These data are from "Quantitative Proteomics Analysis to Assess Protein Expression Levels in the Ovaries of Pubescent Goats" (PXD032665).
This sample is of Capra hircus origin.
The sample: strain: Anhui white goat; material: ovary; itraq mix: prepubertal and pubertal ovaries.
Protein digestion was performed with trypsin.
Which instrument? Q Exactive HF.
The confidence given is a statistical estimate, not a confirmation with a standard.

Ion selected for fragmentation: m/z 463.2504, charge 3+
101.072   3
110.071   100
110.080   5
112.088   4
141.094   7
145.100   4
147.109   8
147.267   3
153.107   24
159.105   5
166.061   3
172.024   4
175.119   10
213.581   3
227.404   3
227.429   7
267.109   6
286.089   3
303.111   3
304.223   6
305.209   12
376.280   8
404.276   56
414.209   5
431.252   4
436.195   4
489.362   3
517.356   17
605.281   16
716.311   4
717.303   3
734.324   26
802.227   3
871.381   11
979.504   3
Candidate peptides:
1. (+304.21)-VIHEC(+71.04)QQR 75%
Fragment ions: imm Q 101.072 | imm H 110.071 | imm R-NH3 112.088 | y1 175.119 | HE internal 267.109 | C(+71.04)Q internal 303.111 | b1 404.276 | y3-NH3 414.209 | y6++ 436.195 | y4 605.281 | y5-H2O 716.311 | y5-NH3 717.303 | y5 734.324 | y6 871.381